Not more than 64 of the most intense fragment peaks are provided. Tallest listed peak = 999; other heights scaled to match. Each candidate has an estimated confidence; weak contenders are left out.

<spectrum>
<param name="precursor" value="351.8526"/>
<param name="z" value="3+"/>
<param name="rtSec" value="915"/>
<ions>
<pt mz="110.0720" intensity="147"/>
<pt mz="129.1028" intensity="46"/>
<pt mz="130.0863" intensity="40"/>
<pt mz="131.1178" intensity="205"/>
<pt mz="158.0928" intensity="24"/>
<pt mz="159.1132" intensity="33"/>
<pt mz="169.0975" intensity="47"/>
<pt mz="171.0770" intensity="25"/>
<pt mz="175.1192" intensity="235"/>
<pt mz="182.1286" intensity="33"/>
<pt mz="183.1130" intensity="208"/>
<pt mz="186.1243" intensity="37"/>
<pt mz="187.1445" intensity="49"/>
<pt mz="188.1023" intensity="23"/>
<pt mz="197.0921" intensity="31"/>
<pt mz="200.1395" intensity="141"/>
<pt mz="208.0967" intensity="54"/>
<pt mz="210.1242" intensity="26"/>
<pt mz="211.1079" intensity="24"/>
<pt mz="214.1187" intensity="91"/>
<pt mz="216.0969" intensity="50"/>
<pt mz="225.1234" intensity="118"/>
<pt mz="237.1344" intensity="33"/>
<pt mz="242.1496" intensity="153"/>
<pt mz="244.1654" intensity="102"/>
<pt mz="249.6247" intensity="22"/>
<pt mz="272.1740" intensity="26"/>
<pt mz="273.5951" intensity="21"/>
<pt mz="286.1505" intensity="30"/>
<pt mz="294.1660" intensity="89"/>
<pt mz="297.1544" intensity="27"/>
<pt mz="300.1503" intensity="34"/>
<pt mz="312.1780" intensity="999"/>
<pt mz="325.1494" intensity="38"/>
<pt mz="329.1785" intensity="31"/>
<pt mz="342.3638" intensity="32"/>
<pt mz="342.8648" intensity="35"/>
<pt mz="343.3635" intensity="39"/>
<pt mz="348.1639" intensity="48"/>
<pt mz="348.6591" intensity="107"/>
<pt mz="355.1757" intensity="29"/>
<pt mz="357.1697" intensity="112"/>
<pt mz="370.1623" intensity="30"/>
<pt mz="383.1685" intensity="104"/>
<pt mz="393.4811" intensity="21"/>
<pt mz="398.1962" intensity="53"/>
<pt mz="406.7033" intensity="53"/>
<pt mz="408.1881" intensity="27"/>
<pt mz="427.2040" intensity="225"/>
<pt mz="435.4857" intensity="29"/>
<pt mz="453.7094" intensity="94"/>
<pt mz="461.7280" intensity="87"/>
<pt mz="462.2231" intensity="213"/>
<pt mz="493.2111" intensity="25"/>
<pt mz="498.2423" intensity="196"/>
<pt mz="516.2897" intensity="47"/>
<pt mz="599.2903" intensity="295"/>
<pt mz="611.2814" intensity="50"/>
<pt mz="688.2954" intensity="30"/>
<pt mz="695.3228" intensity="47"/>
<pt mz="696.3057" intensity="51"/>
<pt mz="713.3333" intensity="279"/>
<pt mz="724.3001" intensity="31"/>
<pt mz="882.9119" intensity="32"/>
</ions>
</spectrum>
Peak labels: 175.1192 y1; 312.1780 y2; 427.2040 y3; 498.2423 y4; 249.6247 y4^2+; 599.2903 y5; 300.1503 y5^2+; 713.3333 y6; 357.1697 y6^2+; 406.7033 y7^2+; 242.1496 b2; 158.0928 y1-NH3; 294.1660 y2-H2O; 695.3228 y6-H2O; 696.3057 y6-NH3; 348.1639 y6-H2O^2+; 348.6591 y6-NH3^2+; 461.7280 y8-H2O^2+; 462.2231 y8-NH3^2+; 225.1234 b2-NH3; 186.1243 VN-CO internal; 188.1023 NT-CO internal; 214.1187 VN internal; 216.0969 NT internal; 110.0720 H immonium
ID: LQVNTADHR (0.99)
Chemical formula: C43H72N16O15; Bonds covered: 7 of 8; Source protein: FAS-associated factor 2 (FAF2, Q96CS3); Position in protein: 69-77; Taxon: Homo sapiens; Neutral mass: 1052.536 Da; Order not shown by the fragments: L1-Q2

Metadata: Sample organism: Homo sapiens. Fragmentation type: HCD.